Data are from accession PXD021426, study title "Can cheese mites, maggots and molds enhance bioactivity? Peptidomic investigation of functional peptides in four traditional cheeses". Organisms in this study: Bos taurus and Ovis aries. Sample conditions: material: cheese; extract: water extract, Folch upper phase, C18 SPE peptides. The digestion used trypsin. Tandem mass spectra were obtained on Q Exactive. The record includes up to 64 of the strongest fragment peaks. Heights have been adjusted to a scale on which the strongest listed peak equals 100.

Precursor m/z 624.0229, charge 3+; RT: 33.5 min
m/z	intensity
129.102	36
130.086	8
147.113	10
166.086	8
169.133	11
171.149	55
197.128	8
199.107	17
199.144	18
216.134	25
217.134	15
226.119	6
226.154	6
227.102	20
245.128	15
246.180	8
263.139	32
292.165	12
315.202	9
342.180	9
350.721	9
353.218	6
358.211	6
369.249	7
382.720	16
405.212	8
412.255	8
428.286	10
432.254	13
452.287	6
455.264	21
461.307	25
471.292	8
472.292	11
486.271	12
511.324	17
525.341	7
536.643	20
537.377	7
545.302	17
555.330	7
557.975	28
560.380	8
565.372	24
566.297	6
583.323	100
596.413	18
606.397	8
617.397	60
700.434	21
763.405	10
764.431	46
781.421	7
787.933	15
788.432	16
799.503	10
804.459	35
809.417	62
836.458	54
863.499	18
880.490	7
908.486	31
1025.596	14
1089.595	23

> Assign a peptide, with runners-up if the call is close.
1) VVPPFLQPEVM(ox)GVSKVK, 99%

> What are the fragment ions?
y(1)-18 129.102, y(1)-17 130.086, y(1) 147.113, a(2) 171.149, b(2) 199.144, y(2) 246.180, internal-VSK 315.202, internal-PPF 342.180, y(7)-64(2+) 350.721, internal-PFL 358.211, y(7)(2+) 382.720, y(8)(2+) 432.254, internal-PPFL 455.264, y(4) 461.307, internal-PFLQ 486.271, y(10)(2+) 545.302, y(15)(3+) 557.975, y(5) 560.380, internal-PPFLQ 583.323, y(6) 617.397, y(7)-64 700.434, y(7) 764.431, y(14)(2+) 787.933, y(14)(2+) isotope 788.432, y(8)-64 799.503, y(15)-64(2+) 804.459, y(15)(2+) 836.458, y(8) 863.499, y(10)-64 1025.596, y(10) 1089.595